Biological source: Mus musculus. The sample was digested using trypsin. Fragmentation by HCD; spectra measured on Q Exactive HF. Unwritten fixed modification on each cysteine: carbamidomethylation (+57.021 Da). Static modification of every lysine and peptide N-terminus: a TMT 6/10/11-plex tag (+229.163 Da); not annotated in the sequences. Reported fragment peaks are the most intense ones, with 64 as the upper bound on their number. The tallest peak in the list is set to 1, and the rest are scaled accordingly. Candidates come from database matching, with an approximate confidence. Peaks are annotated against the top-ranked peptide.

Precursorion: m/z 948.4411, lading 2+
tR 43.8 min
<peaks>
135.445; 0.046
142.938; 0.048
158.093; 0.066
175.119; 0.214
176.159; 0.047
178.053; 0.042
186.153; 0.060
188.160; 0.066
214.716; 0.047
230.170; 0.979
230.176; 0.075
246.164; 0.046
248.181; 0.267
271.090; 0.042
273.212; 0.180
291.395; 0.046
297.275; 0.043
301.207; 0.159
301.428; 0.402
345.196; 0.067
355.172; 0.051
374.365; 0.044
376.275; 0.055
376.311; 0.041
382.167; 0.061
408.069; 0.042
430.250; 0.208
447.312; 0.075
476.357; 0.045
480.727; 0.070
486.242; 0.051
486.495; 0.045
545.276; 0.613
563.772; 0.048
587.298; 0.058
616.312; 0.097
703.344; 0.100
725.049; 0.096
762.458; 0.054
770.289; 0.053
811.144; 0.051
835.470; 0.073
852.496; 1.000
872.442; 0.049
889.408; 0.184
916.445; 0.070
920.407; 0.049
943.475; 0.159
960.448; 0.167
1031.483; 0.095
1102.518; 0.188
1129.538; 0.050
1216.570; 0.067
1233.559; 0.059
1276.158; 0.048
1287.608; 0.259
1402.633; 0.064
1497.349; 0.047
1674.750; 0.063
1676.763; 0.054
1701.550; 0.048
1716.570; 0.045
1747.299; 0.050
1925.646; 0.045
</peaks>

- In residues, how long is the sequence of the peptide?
  The peptide is 16 residues long.

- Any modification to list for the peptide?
  Yes, modified as follows: oxidation on M15.

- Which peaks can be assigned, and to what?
  158.09	y1-NH3
175.12	y1
230.17	tag ion
273.21	a1
301.21	b1
430.25	b2
486.24	y4-CH4SO
545.28	b3
616.31	b4
703.34	b5
872.44	y8-CH4SO
889.41	b7
916.45	p-CH4SO²⁺
943.48	y9-CH4SO
960.45	b8
1031.48	b9
1102.52	b10
1129.54	y11-CH4SO
1216.57	y12-CH4SO
1233.56	b11
1287.61	y13-CH4SO
1402.63	y14-CH4SO

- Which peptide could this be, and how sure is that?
  AEDASGEAAAMLNNM(+15.99)R
Reliability: strong, 85%
Lower-ranked matches: AEDASGEAAAM(+15.99)LNNMR [very weak, 10%]

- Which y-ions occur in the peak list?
  y1.

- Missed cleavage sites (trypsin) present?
  No site was missed.